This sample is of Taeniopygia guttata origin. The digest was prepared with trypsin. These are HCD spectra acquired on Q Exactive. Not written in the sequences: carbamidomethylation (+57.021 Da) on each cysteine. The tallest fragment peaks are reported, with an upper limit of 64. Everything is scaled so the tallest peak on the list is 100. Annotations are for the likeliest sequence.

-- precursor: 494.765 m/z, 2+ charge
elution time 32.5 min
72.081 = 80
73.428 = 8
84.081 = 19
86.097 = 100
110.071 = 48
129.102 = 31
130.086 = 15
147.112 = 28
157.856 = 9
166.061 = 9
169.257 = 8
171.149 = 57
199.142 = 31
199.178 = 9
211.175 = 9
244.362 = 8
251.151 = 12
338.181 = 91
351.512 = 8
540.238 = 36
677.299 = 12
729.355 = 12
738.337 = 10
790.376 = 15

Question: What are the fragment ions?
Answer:
338.181 y2
540.238 y4
677.299 y5
790.376 y6
199.142 b2
171.149 a2
251.151 int IH
72.081 V immonium
86.097 L/I immonium
110.071 H immonium

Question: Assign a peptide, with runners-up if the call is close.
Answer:
* VVIHSDYR (95%)

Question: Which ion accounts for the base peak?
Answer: The m/z 86.097 peak is L/I immonium, meaning the immonium ion of leucine or isoleucine.

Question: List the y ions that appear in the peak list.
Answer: y2, y4, y5 and y6.

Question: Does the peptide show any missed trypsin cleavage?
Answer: No missed cleavages.